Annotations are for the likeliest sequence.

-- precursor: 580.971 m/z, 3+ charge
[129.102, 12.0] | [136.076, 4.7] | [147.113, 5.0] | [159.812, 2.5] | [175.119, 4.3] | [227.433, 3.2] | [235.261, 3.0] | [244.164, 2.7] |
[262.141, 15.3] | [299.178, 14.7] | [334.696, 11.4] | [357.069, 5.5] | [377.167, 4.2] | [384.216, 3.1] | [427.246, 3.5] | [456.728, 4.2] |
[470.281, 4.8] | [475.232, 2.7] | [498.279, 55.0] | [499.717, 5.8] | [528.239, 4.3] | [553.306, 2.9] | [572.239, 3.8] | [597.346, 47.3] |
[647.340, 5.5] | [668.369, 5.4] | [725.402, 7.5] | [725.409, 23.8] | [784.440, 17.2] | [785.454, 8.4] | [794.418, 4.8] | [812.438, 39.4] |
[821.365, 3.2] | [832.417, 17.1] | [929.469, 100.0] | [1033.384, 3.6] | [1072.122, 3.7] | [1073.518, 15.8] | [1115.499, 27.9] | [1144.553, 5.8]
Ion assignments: 147.113 is y1 +K | 262.141 is y2 +D | 377.167 is y3 +D | 647.340 is y6 +AAK | 832.417 is y8 +GQ | 929.469 is y9 +P | 1073.518 is y11 +GS | 1144.553 is y12 +A | 427.246 is b5 | 498.279 is b6 +A | 597.346 is b7 +V | 334.696 is b8 2+ +A | 725.402 is b9 +G | 812.438 is b10 +S | 129.102 is y1-H2O | 456.728 is y9-NH3 2+ | 470.281 is a6 | 784.440 is a10 | 553.306 is internal PGQAAK
Proposed peptide: RAAGAAVAGSPGQAAKDDK
Match probability: 0.99
PTMs: none | Calculated mass: 1739.8915 Da | Matched intensity: 73% | Cleavages seen: 11 of 18 | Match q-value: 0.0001 | Protein: SWI/SNF-related matrix-associated actin-dependent regulator of chromatin subfamily E member 1-like isoform X1 (LOC113500358, A0A7E5W8B8) | Protein's organism: Trichoplusia ni

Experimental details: Species in the dataset: Spodoptera frugiperda and Trichoplusia ni. The sample: strain: High Five; material: cells; extract: tryptic peptides, high pH reversed-phase prefractionated; method: MaxQuant Andromeda peak list, HCD FTMS. Peptides were generated by digestion with trypsin. The peak lists were processed by MaxQuant, which moves fragments of known charge to their 1+ m/z.